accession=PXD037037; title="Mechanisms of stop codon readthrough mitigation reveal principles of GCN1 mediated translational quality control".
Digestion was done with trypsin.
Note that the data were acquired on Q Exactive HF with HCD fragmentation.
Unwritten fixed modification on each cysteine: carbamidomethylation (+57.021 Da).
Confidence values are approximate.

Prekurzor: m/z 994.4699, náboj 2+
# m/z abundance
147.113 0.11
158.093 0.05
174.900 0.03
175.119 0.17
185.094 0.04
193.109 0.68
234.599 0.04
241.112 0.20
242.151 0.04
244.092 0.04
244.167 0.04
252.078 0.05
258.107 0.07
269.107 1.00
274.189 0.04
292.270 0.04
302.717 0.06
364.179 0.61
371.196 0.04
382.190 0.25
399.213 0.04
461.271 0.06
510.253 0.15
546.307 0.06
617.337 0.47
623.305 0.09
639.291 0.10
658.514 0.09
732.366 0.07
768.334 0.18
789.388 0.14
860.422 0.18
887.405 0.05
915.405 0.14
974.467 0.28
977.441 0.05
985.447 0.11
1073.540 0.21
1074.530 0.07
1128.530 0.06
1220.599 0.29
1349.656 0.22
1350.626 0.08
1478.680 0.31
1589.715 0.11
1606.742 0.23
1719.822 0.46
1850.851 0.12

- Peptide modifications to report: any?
  No modification to report.

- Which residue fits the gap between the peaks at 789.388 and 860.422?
  The gap is 71.034, which matches alanine (A), residue mass 71.037.

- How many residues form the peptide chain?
  19 amino acid residues.

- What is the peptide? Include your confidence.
  HMLQEEFVNAGDASGAGVR, probability 99%

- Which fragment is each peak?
  y1-17 (158.093) | y1 (175.119) | a2 (241.112) | internal LQ (242.151) | internal AGD (244.092) | internal QE (258.107) | b2 (269.107) | y2 (274.189) | b3-18 (364.179) | internal LQE (371.196) | b3 (382.190) | b4 (510.253) | y6 (546.307) | y7 (617.337) | b5 (639.291) | y8 (732.366) | b6 (768.334) | y9 (789.388) | y10 (860.422) | a7 (887.405) | b7 (915.405) | y11 (974.467) | prec-18(2+) (985.447) | y12 (1073.540) | b9 (1128.530) | y13 (1220.599) | y14 (1349.656) | y15 (1478.680) | y16-17 (1589.715) | y16 (1606.742) | y17 (1719.822) | y18 (1850.851)

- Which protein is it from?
  Mitochondrial Ribosomal Protein, Small (mrps-30, O61818, Caenorhabditis elegans), residues 69 to 87.

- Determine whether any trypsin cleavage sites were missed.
  There are none.

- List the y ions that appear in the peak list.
  y1, y2, y6, y7, y8, y9, y10, y11, y12, y13, y14, y15, y16, y17 and y18.